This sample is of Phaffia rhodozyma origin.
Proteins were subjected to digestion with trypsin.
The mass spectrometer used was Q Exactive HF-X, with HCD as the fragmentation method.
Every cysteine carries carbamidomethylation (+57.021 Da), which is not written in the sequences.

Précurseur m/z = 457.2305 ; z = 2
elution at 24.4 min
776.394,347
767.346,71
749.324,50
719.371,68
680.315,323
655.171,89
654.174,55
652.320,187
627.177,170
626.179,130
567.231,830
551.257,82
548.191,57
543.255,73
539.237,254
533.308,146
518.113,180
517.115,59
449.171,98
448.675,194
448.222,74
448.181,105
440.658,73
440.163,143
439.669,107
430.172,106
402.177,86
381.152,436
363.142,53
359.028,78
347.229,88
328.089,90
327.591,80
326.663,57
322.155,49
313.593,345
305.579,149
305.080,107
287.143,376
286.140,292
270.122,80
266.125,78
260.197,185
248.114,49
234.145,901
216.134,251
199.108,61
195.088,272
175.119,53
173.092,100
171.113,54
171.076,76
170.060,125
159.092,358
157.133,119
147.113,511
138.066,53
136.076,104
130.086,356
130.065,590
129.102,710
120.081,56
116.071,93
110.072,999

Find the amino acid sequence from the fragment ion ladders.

The precursor ion at m/z 457.2305 carries charge 2+, so its neutral mass is 912.446 Da.

y-ion ladder, read starting at the C-terminus, from H2O plus a proton (19.018):
y1 147.113: +128.095 = K
y2 234.145: +87.032 = S
y3 347.229: +113.084 = L/I
y4 533.308: +186.079 = W
y? 719.371: +186.063 = a gap (could be W, or A + D, or E + G, in either order)
y? 776.394: +57.023 = G
Remainder from the last y ion to MH+: 137.06 = H

b series read N-terminus first; origin at a proton (1.007):
b2 195.088: +194.081 = a gap (could be G + H, in either order)
b3 266.125: +71.037 = A
b4 381.152: +115.027 = D
b5 567.231: +186.079 = W
b6 680.315: +113.084 = L/I
b7 767.346: +87.031 = S
Last b ion to whole peptide (MH+, less water): 128.10 = K

The matched peptide reads HGADWISK and has a calculated mass of 912.445 Da. These steps cannot tell L from I.

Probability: 0.99
Fragment ions: y1 (147.113); y2 (234.145); y3 (347.229); y4 (533.308); y6 (719.371); y7 (776.394); b2 (195.088); b3 (266.125); b4 (381.152); b5 (567.231); b6 (680.315); b7 (767.346); y1-18 (129.102); y1-17 (130.086); y2-18 (216.134); b3-18 (248.114); b4-18 (363.142); a5 (539.237); a6 (652.320); precursor-18^2 (448.222); internal GADW (430.172); imm(H) (110.072); imm(W) (159.092)